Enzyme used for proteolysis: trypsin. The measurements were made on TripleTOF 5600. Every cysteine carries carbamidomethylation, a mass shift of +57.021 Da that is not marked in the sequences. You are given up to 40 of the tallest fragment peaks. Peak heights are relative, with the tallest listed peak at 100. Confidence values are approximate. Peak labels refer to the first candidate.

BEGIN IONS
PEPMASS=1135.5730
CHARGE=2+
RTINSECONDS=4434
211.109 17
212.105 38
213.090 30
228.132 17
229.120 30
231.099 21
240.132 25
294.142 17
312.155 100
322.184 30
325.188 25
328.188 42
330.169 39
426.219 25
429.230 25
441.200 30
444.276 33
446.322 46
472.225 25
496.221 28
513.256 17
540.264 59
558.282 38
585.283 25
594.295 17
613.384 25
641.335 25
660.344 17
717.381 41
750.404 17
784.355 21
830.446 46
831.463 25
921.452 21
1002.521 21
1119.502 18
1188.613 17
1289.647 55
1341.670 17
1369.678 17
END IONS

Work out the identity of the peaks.
internal VE-H2O at 211.109, internal PN at 212.105, b(2)-H2O at 213.090, internal VE at 229.120, b(2) at 231.099, b(3)-H2O at 312.155, internal PNI at 325.188, internal VVE at 328.188, b(3) at 330.169, b(4) at 429.230, internal WGDI at 472.225, b(5)-H2O at 540.264, b(5) at 558.282, y(6) at 660.344, y(7) at 717.381, y(8) at 830.446, y(17)++ at 921.452, y(10) at 1002.521, y(11) at 1188.613, y(12) at 1289.647

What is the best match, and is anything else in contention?
ETVVEVPNITWGDIGGLEDVK (highly likely)

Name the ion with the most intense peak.
m/z 312.155 corresponds to b(3)-H2O, i.e. the first 3 residues (ETV), charge 1+ after loss of water.